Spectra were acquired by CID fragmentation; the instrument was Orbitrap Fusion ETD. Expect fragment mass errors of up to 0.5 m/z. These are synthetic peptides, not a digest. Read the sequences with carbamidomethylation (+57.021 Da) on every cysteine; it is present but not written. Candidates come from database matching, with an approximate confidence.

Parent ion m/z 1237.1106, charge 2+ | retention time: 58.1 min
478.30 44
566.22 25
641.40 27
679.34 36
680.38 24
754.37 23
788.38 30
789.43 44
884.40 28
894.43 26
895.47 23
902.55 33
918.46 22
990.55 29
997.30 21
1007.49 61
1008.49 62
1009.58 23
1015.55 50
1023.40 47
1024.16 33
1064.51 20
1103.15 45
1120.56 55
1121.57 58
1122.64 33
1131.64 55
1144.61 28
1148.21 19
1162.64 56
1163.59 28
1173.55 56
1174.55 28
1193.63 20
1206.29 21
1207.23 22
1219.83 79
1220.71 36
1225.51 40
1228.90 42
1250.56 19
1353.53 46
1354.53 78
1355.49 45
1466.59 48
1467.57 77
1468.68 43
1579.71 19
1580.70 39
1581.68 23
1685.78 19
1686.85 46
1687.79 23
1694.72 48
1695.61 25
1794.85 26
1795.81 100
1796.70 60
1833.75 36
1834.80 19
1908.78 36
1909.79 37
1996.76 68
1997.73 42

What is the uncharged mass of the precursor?
Applying (m/z − 1.00728) × 2 yields 2472.207 Da.

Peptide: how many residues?
Length: 20 residues.

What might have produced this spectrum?
VISEHLTNLLECFEFYFPSK - 99%

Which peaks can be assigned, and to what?
478.30	y4
566.22	b5
641.40	y5
679.34	b6
788.38	y6
894.43	b8
990.55	b9-NH3
1007.49	b9
1023.40	y16^2+
1064.51	y8
1120.56	b10
1353.53	y10
1466.59	y11
1579.71	y12
1685.78	b14
1794.85	y14

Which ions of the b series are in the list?
b5, b6, b8, b9, b10 and b14.

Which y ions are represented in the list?
y4, y5, y6, y8, y10, y11, y12, y14 and y16.

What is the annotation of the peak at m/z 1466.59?
Peak m/z 1466.59 -> y11: the last 11 residues (LECFEFYFPSK), charge 1+.